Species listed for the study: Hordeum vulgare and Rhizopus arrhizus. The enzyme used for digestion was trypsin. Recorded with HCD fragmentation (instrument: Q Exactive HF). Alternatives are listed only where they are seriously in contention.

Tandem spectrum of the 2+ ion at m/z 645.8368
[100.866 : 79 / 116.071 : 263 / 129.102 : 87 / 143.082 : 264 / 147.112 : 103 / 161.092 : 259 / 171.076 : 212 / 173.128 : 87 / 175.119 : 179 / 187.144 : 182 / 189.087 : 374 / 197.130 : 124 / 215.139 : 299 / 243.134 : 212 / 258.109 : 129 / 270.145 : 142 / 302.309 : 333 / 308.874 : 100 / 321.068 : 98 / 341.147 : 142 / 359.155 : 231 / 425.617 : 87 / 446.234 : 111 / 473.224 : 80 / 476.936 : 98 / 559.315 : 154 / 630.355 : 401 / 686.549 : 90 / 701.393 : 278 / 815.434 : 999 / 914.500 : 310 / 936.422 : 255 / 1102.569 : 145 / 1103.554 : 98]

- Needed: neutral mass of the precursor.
  1289.659 Da; that is (m/z − 1.00728) times 2.

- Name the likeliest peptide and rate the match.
  STSTVNAALEAAR
Assignment confidence: 0.99
Lower-ranked matches: nothing close

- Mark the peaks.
  internal-AA = 143.082, a2 = 161.092, b2-H2O = 171.076, y1 = 175.119, b2 = 189.087, internal-LE-CO = 215.139, internal-LE = 243.134, b3-H2O = 258.109, b4-H2O = 359.155, y4 = 446.234, y5 = 559.315, y6 = 630.355, y7 = 701.393, y8 = 815.434, y9 = 914.500, y11 = 1102.569